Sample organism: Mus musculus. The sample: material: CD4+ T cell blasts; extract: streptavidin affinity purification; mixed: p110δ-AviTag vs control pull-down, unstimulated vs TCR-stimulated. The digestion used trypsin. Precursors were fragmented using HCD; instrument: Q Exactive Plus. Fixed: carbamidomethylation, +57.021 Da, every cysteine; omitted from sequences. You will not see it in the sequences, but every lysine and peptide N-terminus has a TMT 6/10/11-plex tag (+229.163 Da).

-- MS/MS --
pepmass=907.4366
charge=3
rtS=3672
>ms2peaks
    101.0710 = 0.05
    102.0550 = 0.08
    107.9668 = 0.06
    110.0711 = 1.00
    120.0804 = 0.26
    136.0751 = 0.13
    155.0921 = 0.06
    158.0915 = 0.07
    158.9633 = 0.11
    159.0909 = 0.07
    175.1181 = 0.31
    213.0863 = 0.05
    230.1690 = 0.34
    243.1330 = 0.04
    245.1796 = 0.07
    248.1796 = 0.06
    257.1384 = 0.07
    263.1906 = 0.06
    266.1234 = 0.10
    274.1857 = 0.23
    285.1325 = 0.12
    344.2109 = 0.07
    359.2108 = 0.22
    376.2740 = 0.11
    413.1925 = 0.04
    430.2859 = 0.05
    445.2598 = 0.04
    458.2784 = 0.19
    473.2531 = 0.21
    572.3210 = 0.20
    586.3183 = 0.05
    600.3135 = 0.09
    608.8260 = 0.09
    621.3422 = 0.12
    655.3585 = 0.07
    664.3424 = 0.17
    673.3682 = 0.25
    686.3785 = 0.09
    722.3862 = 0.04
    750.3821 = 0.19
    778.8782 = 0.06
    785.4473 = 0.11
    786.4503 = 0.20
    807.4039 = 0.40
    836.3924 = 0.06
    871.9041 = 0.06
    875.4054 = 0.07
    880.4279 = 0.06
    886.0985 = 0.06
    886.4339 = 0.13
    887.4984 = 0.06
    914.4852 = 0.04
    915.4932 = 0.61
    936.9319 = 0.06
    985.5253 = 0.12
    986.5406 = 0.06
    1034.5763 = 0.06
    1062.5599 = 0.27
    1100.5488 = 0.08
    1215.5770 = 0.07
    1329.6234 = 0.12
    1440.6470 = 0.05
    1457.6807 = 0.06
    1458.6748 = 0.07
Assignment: NEVTLEFHQNDDAEVSLM[+15.9949]EVR (0.99)
Calculated mass: 2719.2962 Da
Error: -3.0 ppm
Bond coverage: 15 of 20
Protein match: FACT complex subunit SSRP1 (Ssrp1, Q08943)
Protein positions: 144-164
Organism: Mus musculus
Neutral mass: 2719.288 Da
Order not fixed by the main ion series: N10-D11, E14-V15, S16-E19
Peak identities: immonium Q 101.07; immonium E 102.06; immonium H 110.07; immonium F 120.08; y1-NH3 158.09; y1 175.12; cleaved tag 230.17; internal-LE 243.13; internal-FH-CO 257.14; internal-HQ 266.12; y2 274.19; internal-FH 285.13; b1 344.21; internal-FHQ 413.19; a2 445.26; b2 473.25; b3 572.32; b8++ 600.31; b4-H2O 655.36; b9++ 664.34; b4 673.37; y6-CH4SO 686.38; y6 750.38; b11++ 778.88; y7-CH4SO 785.45; b5 786.45; b12++ 836.39; b13++ 871.90; precursor-CH4SO+++ 886.10; precursor-CH4SO+++ isotope 886.43; a6 887.50; y8-CH4SO 914.49; b6 915.49; y9-CH4SO 985.53; b7 1062.56; y10-CH4SO 1100.55; y11-CH4SO 1215.58; y12-CH4SO 1329.62; y13-CH4SO 1457.68; y13-CH4SO isotope 1458.67